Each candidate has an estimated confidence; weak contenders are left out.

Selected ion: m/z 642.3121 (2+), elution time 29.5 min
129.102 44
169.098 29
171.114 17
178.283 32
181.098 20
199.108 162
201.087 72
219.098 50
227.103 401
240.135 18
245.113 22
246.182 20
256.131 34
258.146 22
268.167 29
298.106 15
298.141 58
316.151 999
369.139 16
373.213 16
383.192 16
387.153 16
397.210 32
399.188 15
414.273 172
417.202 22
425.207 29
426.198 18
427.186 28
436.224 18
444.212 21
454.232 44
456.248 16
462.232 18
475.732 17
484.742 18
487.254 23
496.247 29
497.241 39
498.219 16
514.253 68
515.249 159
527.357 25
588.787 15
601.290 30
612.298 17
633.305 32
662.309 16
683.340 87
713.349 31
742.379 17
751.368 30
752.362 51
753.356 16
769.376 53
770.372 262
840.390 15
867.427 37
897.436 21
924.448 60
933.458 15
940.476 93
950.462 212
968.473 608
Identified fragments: AP internal 169.098, PT-CO internal 171.114, PT-H2O internal 181.098, PT internal 199.108, y2-H2O 201.087, y2 219.098, PE internal 227.103, b2-H2O 240.135, PAS internal 256.131, b2 258.146, b3-NH3 298.141, y3 316.151, SPTP internal 383.192, EGEA internal 387.153, y4-H2O 399.188, y4 417.202, b9-H2O^2 425.207, b4-H2O 426.198, b4-NH3 427.186, b4 444.212, PASPT internal 454.232, b10-H2O^2 475.732, b10^2 484.742, a5 487.254, y5-H2O 496.247, b5-H2O 497.241, b5-NH3 498.219, y5 514.253, b5 515.249, b12-H2O^2 588.787, y6 601.290, b6 612.298, p-H2O^2 633.305, b7 683.340, a8 742.379, y8-H2O 751.368, b8-H2O 752.362, y8 769.376, b8 770.372, b9 867.427, a10 940.476, b10-H2O 950.462, b10 968.473
Proposed peptide: KEGEAPASPTPEA
Conf.: 0.99
Modified residues: none
Molecular formula: C54H86N14O22
Monoisotopic mass: 1282.6041 Da
Error: +4.3 ppm
Bond coverage: 9 of 12
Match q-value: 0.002
Termini: one end was not made by the enzyme

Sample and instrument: Digestion was done with trypsin. Spectrometer: Orbitrap Fusion Lumos.